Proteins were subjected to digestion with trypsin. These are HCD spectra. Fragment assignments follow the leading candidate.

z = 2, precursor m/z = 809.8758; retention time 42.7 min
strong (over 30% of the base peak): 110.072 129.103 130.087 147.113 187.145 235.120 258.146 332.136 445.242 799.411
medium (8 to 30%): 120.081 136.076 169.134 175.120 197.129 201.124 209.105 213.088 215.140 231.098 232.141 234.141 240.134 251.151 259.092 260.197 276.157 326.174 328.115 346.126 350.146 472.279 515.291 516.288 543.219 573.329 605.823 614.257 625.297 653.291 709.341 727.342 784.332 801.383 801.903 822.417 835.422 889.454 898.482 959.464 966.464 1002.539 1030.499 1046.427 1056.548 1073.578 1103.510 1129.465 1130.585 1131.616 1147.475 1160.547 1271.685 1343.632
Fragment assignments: y1 +K = 147.113, y2 +E = 276.157, y4 +PV = 472.279, y5 +T = 573.329, y7 +FD = 835.422, y8 +M = 966.464, y10 +GH = 1160.547, b2 +ET = 231.098, b3 +D = 346.126, b6 +IGH = 653.291, b7 +M = 784.332, b9 +FD = 1046.427, b10 +T = 1147.475, y1-H2O = 129.103, y1-NH3 = 130.087, y2-H2O = 258.146, b2-H2O = 213.088, b3-H2O = 328.115, b10-H2O = 1129.465, a6 = 625.297, int(PVE) = 326.174, imm(H) = 110.072, imm(F) = 120.081
Candidate: ETDIGHMFDTPVEK (confident, 99%)
Mods: none | Molecular formula: C70H107N17O25S | Mass error: +1.6 ppm | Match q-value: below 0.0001 | Stretches of unproven order: E1-T2, G5-H6, F8-D9, P11-V12
Probable second peptide in the scan: EEFHAILEEEELK (2+), giving b2 = 259.092, y2 = 260.197, b4 = 543.219, b5 = 614.257, b6 = 727.342, y7 = 889.454, y8 = 1002.539, y9 = 1073.578